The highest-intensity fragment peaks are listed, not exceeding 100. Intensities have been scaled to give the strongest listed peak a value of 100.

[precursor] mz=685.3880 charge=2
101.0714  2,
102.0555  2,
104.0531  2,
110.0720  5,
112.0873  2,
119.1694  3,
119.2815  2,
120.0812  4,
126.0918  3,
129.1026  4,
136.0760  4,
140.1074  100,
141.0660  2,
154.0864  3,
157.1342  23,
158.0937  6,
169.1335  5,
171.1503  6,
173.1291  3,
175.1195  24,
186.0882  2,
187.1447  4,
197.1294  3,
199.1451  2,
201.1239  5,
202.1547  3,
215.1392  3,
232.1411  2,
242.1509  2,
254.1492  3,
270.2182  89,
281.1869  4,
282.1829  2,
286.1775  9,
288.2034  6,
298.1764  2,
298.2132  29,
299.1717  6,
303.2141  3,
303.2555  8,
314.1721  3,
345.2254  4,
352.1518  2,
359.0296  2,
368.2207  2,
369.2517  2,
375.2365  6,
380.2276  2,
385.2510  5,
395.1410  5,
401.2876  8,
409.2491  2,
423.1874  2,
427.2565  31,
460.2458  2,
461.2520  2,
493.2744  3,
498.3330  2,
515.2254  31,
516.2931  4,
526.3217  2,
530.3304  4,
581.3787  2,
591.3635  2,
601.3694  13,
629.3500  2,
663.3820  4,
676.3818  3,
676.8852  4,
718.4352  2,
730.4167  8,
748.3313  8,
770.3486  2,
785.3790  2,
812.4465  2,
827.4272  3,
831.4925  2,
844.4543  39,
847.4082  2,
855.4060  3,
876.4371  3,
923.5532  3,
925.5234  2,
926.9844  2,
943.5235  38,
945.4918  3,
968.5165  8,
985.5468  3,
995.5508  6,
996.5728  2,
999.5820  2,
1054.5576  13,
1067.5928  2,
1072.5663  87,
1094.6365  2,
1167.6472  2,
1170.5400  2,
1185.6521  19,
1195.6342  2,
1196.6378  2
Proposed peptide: K(prop)LEVNEAELLR
Probability: 90%
Modified residues: propionylation on K1
Calculated mass: 1368.7613 Da
Precursor error: +0.1 ppm
Bond coverage: 10 of 10
Source protein: Caveolae-associated protein 1 (CAVIN1, Q6NZI2)
Protein's organism: Homo sapiens
Order not fixed by the main ion series: none
Explained peaks:
* 270.22 = a(2)
* 1072.57 = y(9)
* 844.45 = y(7)
* 943.52 = y(8)
* 427.26 = b(3)
* 298.21 = b(2)
* 175.12 = y(1)
* 157.13 = a(1)
* 1185.65 = y(10)
* 601.37 = y(5)
* 1054.56 = y(9)-H2O
* 730.42 = y(6)
* 401.29 = y(3)
* 288.20 = y(2)
* 158.09 = y(1)-NH3
* 281.19 = b(2)-NH3
* 676.89 = parent-H2O^2 13C
* 530.33 = y(4)
* 676.38 = parent-H2O^2
* 314.17 = AEL internal
* 827.43 = y(7)-NH3
* 498.33 = a(4)
* 409.25 = b(3)-H2O
* 526.32 = b(4)
* 1167.65 = y(10)-H2O
* 112.09 = immonium R-NH3
* 102.06 = immonium E

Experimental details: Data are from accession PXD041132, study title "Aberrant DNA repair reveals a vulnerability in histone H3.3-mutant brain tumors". The sample analysed here came from Homo sapiens. Recorded for this sample: strain: U2OS; material: cells (histone gel bands from total extract). The digestion used trypsin. Which instrument and fragmentation? Q Exactive HF and HCD.